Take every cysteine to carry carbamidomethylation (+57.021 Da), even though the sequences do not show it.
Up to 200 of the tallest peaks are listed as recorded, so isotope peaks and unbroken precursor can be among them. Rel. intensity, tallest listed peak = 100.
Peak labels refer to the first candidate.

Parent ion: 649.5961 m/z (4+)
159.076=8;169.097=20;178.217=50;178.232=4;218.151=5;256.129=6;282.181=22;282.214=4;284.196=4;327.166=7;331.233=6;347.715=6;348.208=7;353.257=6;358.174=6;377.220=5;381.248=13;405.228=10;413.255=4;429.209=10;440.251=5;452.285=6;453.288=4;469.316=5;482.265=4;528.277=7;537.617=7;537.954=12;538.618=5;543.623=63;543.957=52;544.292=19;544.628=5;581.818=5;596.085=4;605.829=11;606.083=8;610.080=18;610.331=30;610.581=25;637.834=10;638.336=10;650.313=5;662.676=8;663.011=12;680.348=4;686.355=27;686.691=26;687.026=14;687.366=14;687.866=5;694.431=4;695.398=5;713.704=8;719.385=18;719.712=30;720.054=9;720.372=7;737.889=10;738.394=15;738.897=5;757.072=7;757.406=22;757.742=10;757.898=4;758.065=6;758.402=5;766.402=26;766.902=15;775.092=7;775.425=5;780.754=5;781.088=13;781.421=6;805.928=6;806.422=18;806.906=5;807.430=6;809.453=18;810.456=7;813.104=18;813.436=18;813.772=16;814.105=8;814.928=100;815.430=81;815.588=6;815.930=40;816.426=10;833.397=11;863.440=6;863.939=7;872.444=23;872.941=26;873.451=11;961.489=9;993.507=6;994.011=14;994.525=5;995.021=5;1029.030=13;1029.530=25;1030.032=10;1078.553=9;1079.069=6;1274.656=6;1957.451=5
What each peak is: {"218.151": "y2", "331.233": "y3", "833.397": "y7", "961.489": "y8", "1274.656": "y11", "637.834": "y11++", "737.889": "y13++", "766.402": "y14++", "814.928": "y15++", "543.623": "y15+++", "872.444": "y16++", "993.507": "y17++", "662.676": "y17+++", "1029.030": "y18++", "686.355": "y18+++", "1078.553": "y19++", "719.385": "y19+++", "757.072": "y20+++", "780.754": "y21+++", "813.104": "y22+++", "610.080": "y22++++", "159.076": "b2", "256.129": "b3", "327.166": "b4", "440.251": "b5", "757.406": "y14-H2O++", "757.898": "y14-NH3++", "805.928": "y15-H2O++", "806.422": "y15-NH3++", "863.440": "y16-H2O++", "863.939": "y16-NH3++", "169.097": "PA internal", "282.181": "PAL internal", "284.196": "ALV internal", "358.174": "K(+114.04)D internal", "381.248": "PALV internal", "429.209": "AK(+114.04)D internal", "452.285": "PALVA internal", "528.277": "VAK(+114.04)D internal", "543.957": "y15+++ M+1", "544.292": "y15+++ M+2", "544.628": "y15+++ M+3", "610.331": "y22++++ M+1", "610.581": "y22++++ M+2", "638.336": "y11++ M+1", "663.011": "y17+++ M+1", "686.691": "y18+++ M+1", "687.026": "y18+++ M+2", "687.366": "y18+++ M+3", "738.394": "y13++ M+1", "738.897": "y13++ M+2", "758.402": "y14-NH3++ M+1", "766.902": "y14++ M+1", "781.088": "y21+++ M+1", "781.421": "y21+++ M+2", "813.436": "y22+++ M+1", "813.772": "y22+++ M+2", "814.105": "y22+++ M+3", "815.430": "y15++ M+1", "815.930": "y15++ M+2", "816.426": "y15++ M+3", "872.941": "y16++ M+1", "1029.530": "y18++ M+1", "1030.032": "y18++ M+2"}
Candidate: ASPALVAK(+114.04)DPGTVANKKEEEDLAK - 99%
Modifications: a diglycine remnant of ubiquitin on K8
Elemental formula: C111H187N31O40
Precursor mass error: +0.1 ppm
Intensity explained: 75%
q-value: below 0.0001
From protein: Signal transducing adapter molecule 1 (STAM, Q92783)
Residues: 155-178
Measured neutral mass: 2594.355 Da
Residues whose order the peaks leave open: A1-S2, T12-V13, A14-K16, E18-D21, A23-K24

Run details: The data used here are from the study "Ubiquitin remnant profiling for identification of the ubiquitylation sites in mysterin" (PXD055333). Taxon: Homo sapiens. Sample conditions: strain: HEK293T; material: cells; genotype: mysterin RING finger mutant (H4014N) overexpression; extract: K-ε-GG ubiquitin remnant peptide enrichment. Enzyme: trypsin. Acquired on Orbitrap Fusion Lumos with HCD.